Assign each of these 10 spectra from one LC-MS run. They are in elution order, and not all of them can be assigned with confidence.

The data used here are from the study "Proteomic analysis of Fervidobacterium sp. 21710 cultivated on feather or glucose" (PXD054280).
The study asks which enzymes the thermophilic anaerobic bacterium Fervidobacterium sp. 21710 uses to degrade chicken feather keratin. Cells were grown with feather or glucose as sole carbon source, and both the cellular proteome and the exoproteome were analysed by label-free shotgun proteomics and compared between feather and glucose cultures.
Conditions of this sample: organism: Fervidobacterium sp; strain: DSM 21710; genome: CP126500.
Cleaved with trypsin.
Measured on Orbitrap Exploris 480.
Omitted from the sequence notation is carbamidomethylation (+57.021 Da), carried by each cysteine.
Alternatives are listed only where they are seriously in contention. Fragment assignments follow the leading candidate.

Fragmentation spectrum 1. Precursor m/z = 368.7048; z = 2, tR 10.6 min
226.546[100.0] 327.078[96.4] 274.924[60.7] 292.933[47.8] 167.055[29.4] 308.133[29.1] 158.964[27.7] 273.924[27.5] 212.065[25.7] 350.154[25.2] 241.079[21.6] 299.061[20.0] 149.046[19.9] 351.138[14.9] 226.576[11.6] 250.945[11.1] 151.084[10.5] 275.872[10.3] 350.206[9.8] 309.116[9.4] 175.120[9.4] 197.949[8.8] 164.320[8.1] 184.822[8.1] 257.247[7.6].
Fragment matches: no ion series assigned
Putative peptide: no reliable match

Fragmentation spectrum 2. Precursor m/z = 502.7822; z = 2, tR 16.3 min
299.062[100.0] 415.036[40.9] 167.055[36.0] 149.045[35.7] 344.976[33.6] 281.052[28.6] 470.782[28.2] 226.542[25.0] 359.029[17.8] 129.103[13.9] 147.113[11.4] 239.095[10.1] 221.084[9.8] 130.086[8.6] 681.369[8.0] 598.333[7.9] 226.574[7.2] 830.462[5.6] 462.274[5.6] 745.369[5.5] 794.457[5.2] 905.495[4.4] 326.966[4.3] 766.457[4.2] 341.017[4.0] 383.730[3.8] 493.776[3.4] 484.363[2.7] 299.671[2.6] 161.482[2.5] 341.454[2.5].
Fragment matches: no ion series assigned
Putative peptide: unassigned

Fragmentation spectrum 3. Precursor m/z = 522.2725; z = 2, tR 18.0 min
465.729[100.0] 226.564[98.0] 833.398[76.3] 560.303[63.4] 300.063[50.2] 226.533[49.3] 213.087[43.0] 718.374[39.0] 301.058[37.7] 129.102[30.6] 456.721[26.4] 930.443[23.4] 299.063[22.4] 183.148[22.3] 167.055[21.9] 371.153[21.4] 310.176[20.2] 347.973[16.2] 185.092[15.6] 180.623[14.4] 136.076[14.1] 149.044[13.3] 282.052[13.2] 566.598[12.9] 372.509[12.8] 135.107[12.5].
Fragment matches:
y1-H2O: 129.102
a2: 183.148
PD-CO internal: 185.092
PD internal: 213.087
PDGT internal: 371.153
y9-H2O++: 456.721
y9++: 465.729
y5: 560.303
y7: 718.374
y8: 833.398
y9: 930.443
Putative peptide: LPDGTPTQSK (fairly high)
Chemical formula: C44H74N12O17; Residues whose order the peaks leave open: G4-T5, P6-K10

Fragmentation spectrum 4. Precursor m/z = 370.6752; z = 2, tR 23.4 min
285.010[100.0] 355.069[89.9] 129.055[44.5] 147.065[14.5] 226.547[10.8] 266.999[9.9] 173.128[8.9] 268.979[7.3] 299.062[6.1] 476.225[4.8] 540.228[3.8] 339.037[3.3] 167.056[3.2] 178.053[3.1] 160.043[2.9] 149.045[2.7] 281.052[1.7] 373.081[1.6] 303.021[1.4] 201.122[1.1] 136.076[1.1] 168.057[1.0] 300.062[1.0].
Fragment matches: no ion series assigned
Putative peptide: unknown

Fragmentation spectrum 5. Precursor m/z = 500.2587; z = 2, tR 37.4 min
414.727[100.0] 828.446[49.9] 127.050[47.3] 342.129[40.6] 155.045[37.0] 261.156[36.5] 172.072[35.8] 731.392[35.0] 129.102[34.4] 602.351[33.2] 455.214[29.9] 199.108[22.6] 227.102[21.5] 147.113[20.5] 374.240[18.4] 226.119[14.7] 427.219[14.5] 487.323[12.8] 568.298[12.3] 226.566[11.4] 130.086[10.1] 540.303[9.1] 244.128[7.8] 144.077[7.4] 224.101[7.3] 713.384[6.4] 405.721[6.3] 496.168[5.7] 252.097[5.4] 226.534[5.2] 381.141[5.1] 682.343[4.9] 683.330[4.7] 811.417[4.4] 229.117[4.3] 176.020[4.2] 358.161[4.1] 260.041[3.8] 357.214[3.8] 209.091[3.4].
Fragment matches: no ion series assigned
Putative peptide: not identified

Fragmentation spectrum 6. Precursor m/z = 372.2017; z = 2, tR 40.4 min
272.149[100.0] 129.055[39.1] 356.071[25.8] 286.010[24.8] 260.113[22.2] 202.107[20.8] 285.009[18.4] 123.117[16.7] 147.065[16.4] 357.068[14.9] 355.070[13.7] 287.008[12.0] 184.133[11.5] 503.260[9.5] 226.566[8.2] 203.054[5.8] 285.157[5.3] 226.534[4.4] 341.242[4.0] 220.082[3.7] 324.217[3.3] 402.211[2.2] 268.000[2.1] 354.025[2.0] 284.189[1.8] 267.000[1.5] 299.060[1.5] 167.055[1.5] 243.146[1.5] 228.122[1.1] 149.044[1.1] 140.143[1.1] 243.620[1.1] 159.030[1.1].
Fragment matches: no ion series assigned
Putative peptide: not identified

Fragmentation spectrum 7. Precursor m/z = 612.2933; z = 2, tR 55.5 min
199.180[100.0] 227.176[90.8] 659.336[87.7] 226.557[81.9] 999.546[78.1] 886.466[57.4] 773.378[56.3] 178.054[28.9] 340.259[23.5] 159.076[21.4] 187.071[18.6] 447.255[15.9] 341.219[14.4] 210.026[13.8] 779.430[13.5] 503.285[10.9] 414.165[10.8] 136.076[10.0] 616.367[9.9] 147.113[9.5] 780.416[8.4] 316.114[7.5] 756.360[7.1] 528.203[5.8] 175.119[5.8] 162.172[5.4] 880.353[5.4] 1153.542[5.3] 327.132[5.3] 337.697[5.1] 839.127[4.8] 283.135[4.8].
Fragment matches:
Y immonium: 136.076
y1: 147.113
a2: 159.076
b2: 187.071
b3: 316.114
y5: 503.285
y6: 616.367
y7: 779.430
Putative peptide: DAEEYLGGEIK (fairly high)
Chemical formula: C53H82N12O21; Residues whose order the peaks leave open: D1-A2, G7-I10

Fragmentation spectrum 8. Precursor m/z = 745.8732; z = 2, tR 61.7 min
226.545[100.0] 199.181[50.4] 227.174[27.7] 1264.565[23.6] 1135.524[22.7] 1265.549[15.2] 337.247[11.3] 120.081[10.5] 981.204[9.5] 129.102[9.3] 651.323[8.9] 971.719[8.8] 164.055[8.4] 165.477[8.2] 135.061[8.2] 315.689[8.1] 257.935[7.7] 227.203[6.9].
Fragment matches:
F immonium: 120.081
y1-H2O: 129.102
a2: 199.181
b2: 227.174
y5: 651.323
y10: 1135.524
y11: 1264.565
Putative peptide: ILEGPNSEDLEFK (fairly high)
Chemical formula: C66H103N15O24; Residues whose order the peaks leave open: G4-E8, D9-K13

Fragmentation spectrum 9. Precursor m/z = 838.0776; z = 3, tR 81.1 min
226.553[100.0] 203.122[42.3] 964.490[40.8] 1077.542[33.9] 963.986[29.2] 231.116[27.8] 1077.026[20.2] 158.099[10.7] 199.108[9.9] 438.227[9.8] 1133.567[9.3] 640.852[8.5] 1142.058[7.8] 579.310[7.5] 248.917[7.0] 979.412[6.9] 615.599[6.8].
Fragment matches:
a2: 203.122
b2: 231.116
y4: 438.227
y18++: 963.986
y18++ M+1: 964.490
y20++: 1077.026
Putative peptide: MVEPEPFDRPFGLSSQSGLSFGK (low)

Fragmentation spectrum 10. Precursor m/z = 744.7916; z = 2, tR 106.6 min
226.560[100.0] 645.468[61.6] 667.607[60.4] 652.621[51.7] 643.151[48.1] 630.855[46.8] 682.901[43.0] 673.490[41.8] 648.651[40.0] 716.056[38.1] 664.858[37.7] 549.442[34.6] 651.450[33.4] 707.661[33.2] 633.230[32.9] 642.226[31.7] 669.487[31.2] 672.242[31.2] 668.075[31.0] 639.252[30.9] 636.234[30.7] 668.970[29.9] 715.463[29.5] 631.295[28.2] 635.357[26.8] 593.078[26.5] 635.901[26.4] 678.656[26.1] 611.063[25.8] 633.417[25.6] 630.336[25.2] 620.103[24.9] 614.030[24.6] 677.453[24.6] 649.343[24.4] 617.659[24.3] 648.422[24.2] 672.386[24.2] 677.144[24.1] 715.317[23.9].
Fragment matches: no ion series assigned
Putative peptide: unassigned